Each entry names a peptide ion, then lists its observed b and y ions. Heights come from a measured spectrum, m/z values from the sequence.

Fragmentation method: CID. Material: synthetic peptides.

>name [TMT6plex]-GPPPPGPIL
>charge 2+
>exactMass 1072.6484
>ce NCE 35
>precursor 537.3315
m/z, Abund, annotation
287.192, 5, b1
342.239, 50, y3
384.244, 5, b2
481.297, 45, b3
496.313, 15, y5
578.350, 10, b4
593.366, 5, y6
732.424, 100, b6
787.471, 5, y8

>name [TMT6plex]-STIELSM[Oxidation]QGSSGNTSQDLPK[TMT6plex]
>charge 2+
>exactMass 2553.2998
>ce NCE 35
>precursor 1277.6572
m/z, Abund, annotation
376.276, 20, y1
418.250, 8, b2
473.328, 100, y2
531.334, 15, b3
586.413, 95, y3
660.377, 57, b4
701.440, 15, y4
773.461, 47, b5
774.397, 11, y13++
829.498, 14, y5
847.914, 1, y14++
860.493, 34, b6
891.430, 1, y15++
916.530, 28, y6
947.973, 2, y16++
1007.528, 9, b7
1017.578, 18, y7
1119.560, 7, y19++
1131.621, 13, y8
1135.587, 21, b8
1188.642, 28, y9
1192.608, 12, b9
1279.640, 2, b10
1362.706, 13, y11
1366.672, 8, b11
1419.728, 35, y12
1423.694, 4, b12
1537.737, 9, b13
1547.786, 12, y13
1638.784, 6, b14
1694.822, 6, y14
1725.816, 10, b15
1781.854, 15, y15
1853.875, 8, b16
1894.938, 8, y16
1968.902, 48, b17

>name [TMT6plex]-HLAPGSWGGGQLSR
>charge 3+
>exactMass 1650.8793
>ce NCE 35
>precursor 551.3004
m/z, Abund, annotation
175.119, 3, y1
240.660, 2, b2++
262.151, 8, y2
276.179, 5, b3++
337.683, 2, y7++
353.216, 6, b5++
367.229, 16, b1
375.235, 8, y3
396.732, 5, b6++
430.722, 20, y8++
474.238, 5, y9++
480.313, 92, b2
489.772, 17, b7++
502.749, 3, y10++
503.294, 5, y4
518.282, 40, b8++
551.275, 1, y11++
560.315, 12, y5
575.304, 6, b10++
586.794, 3, y12++
617.337, 43, y6
639.333, 9, b11++
643.336, 1, y13++
648.403, 3, b4
674.358, 100, y7
695.875, 20, b12++
705.424, 6, b5
739.391, 12, b13++
792.457, 14, b6
860.437, 18, y8
947.469, 9, y9
1004.491, 6, y10
1101.544, 3, y11

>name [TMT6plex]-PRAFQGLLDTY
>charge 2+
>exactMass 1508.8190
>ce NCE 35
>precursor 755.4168
m/z, Abund, annotation
283.129, 2, y2
415.248, 1, b5++
443.758, 3, b6++
500.301, 9, b7++
556.843, 7, b8++
614.356, 100, b9++
664.880, 18, b10++
701.430, 2, b4
829.488, 3, b5
886.510, 2, b6
999.594, 7, b7
1112.678, 5, b8
1227.705, 3, b9

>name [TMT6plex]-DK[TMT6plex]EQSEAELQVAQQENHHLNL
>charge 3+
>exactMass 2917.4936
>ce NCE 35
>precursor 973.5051
m/z, Abund, annotation
345.197, 16, b1
351.731, 2, b2++
359.229, 3, y3
416.252, 5, b3++
496.288, 3, y4
502.749, 3, y8++
523.798, 2, b5++
566.778, 3, y9++
588.319, 20, b6++
602.297, 3, y10++
623.838, 15, b7++
633.347, 5, y5
651.831, 3, y11++
688.359, 61, b8++
702.455, 5, b2
715.860, 7, y12++
744.901, 56, b9++
747.390, 10, y6
772.402, 10, y13++
808.930, 97, b10++
831.498, 5, b3
836.924, 11, y14++
858.464, 100, b11++
872.442, 8, y15++
876.432, 10, y7
893.983, 44, b12++
936.964, 30, y16++
958.012, 28, b13++
959.556, 8, b4
1004.491, 8, y8
1022.042, 16, b14++
1044.509, 3, y18++
1046.588, 3, b5
1086.563, 28, b15++
1109.030, 5, y19++
1132.549, 5, y9
1143.584, 25, b16++
1175.631, 5, b6
1203.587, 33, y10
1212.114, 11, b17++
1246.668, 5, b7
1280.643, 15, b18++
1287.659, 8, y20++
1302.655, 15, y11
1337.185, 3, b19++
1375.711, 8, b8
1430.714, 2, y12
1488.795, 7, b9
1543.798, 3, y13
1616.853, 3, b10
1672.840, 2, y14
1715.922, 5, b11
1786.959, 5, b12

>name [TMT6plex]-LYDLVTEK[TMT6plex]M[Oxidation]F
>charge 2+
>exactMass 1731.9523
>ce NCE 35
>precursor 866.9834
m/z, Abund, annotation
313.122, 1, y2
343.254, 22, b1
506.318, 9, b2
621.345, 100, b3
670.380, 14, y3
695.860, 2, y9++
710.926, 37, b8++
734.429, 28, b4
784.444, 29, b9++
799.422, 11, y4
833.497, 26, b5
900.470, 17, y5
934.545, 9, b6
999.538, 12, y6
1063.587, 14, b7
1112.622, 50, y7
1227.649, 8, y8
1390.713, 11, y9

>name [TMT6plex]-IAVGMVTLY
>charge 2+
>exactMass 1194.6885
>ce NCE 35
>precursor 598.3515
m/z, Abund, annotation
295.165, 33, y2
343.254, 17, b1
396.213, 50, y3
495.281, 17, y4
513.360, 33, b3
570.381, 83, b4
701.422, 33, b5
782.412, 50, y7
800.490, 83, b6
901.538, 100, b7
1014.622, 50, b8

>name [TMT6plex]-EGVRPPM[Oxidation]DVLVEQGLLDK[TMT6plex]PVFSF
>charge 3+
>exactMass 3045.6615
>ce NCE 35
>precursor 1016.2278
m/z, Abund, annotation
359.213, 3, b1
400.187, 3, y3
515.303, 9, b3
564.289, 32, b8++
596.308, 24, y5
613.824, 3, b9++
670.366, 12, b10++
671.404, 15, b4
719.900, 15, b11++
784.421, 38, b12++
848.451, 35, b13++
876.961, 47, b14++
911.022, 29, y14++
933.503, 50, b15++
953.566, 85, y6
990.045, 50, b16++
1047.559, 91, b17++
1068.593, 44, y7
1127.572, 9, b8
1181.677, 35, y8
1188.640, 6, y19++
1226.640, 100, b9
1294.761, 12, y9
1324.248, 9, b20++
1339.724, 6, b10
1344.735, 6, y22++
1351.782, 24, y10
1397.782, 3, b21++
1438.793, 6, b11
1479.841, 6, y11
1608.883, 3, y12
1920.104, 9, y15

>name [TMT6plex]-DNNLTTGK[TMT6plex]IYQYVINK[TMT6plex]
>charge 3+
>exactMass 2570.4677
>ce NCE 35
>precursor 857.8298
m/z, Abund, annotation
345.197, 15, b1
376.276, 19, y1
459.240, 6, b2
490.319, 39, y2
573.283, 18, b3
603.403, 54, y3
651.875, 83, b8++
686.367, 25, b4
702.471, 45, y4
708.417, 78, b9++
787.415, 13, b5
789.948, 71, b10++
814.003, 8, y9++
842.514, 15, y10++
865.534, 24, y5
888.462, 8, b6
893.037, 22, y11++
935.509, 100, b12++
943.561, 33, y12++
945.484, 5, b7
985.043, 94, b13++
993.593, 29, y6
1000.103, 18, y13++
1041.585, 44, b14++
1057.125, 13, y14++
1098.607, 34, b15++
1114.146, 37, y15++
1156.656, 42, y7
1269.740, 12, y8
1302.742, 2, b8
1415.826, 4, b9
1578.889, 4, b10
1684.020, 2, y10
1706.948, 2, b11
1785.068, 1, y11
1969.079, 1, b13

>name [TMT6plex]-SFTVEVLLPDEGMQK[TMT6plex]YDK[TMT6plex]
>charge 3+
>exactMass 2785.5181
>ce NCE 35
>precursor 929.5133
m/z, Abund, annotation
317.202, 2, b1
376.276, 43, y1
464.271, 5, b2
491.303, 5, y2
506.316, 2, y4++
565.318, 12, b3
570.345, 5, y5++
635.865, 10, y6++
654.366, 12, y3
664.387, 33, b4
728.897, 64, y8++
786.411, 12, y9++
793.429, 48, b5
834.937, 100, y10++
891.479, 62, y11++
892.498, 60, b6
948.021, 10, y12++
997.555, 14, y13++
1005.582, 69, b7
1011.624, 12, y4
1062.077, 26, y14++
1067.087, 10, b15++
1111.611, 14, y15++
1118.666, 55, b8
1139.682, 10, y5
1148.619, 36, b16++
1162.135, 17, y16++
1206.132, 79, b17++
1215.719, 7, b9
1235.669, 5, y17++
1270.723, 12, y6
1327.744, 2, y7
1330.746, 12, b10
1459.788, 2, b11
1571.814, 2, y9
1668.867, 24, y10

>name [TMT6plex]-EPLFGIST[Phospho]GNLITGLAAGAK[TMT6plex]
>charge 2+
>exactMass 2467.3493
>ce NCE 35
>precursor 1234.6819
m/z, Abund, annotation
359.213, 7, b1
376.276, 40, y1
447.313, 10, y2
456.266, 21, b2
504.334, 21, y3
569.350, 25, b3
572.369, 6, y10++
575.371, 30, y4
629.390, 3, y11++
646.409, 31, y5
657.901, 13, y12++
716.418, 28, b4
759.493, 12, y6
773.440, 36, b5
816.514, 28, y7
848.466, 18, y15++
876.977, 30, y16++
886.524, 42, b6
917.562, 76, y8
950.511, 19, y17++
973.556, 35, b7
1007.053, 51, y18++
1030.646, 43, y9
1055.579, 16, y19++
1143.730, 35, y10
1154.570, 48, b8
1211.591, 74, b9
1257.773, 16, y11
1314.794, 100, y12
1325.634, 8, b10
1438.718, 12, b11
1495.808, 11, y13
1551.802, 19, b12
1582.840, 14, y14
1652.850, 7, b13
1695.924, 5, y15
1709.871, 7, b14
1752.946, 6, y16
1822.955, 10, b15
1893.992, 5, b16
1900.014, 12, y17
1965.030, 6, b17